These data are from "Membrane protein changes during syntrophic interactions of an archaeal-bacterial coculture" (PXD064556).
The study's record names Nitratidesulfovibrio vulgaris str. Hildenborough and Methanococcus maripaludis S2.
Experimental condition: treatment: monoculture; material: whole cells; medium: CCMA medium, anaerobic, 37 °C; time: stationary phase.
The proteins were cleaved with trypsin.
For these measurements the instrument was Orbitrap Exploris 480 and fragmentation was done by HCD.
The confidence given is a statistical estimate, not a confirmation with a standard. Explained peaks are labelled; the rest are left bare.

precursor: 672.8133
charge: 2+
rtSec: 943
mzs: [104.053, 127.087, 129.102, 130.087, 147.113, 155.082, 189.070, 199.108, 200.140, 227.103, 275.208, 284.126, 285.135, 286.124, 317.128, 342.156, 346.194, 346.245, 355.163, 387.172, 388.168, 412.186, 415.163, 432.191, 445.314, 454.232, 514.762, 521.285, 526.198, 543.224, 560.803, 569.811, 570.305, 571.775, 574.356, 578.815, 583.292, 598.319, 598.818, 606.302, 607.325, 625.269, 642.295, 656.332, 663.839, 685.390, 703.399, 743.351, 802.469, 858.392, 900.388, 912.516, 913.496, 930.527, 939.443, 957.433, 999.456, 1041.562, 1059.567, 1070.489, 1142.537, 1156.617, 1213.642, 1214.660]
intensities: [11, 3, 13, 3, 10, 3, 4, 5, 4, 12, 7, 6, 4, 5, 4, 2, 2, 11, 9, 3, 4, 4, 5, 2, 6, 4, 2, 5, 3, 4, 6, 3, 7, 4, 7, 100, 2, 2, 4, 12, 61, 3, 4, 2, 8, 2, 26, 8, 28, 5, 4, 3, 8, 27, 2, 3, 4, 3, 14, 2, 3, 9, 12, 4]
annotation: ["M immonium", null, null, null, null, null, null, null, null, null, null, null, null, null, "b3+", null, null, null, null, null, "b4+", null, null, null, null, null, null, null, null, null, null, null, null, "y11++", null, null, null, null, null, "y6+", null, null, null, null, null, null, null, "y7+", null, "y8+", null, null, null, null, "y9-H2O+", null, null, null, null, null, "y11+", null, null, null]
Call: AMNAVDHPYGGGR
Confidence: 85%
Competing matches: none close
PTMs: none
Molecular formula: C56H85N19O18S
Monoisotopic mass: 1343.6041 Da
Precursor mass error: +5.9 ppm
Intensity explained: 10%
Bond coverage: 6 of 12
From protein: Large ribosomal subunit protein uL2 (rpl2, Q6LX08)
Protein positions: 197-209
Measured neutral mass: 1343.612 Da
Order taken from the database: A1-M2, P8-R13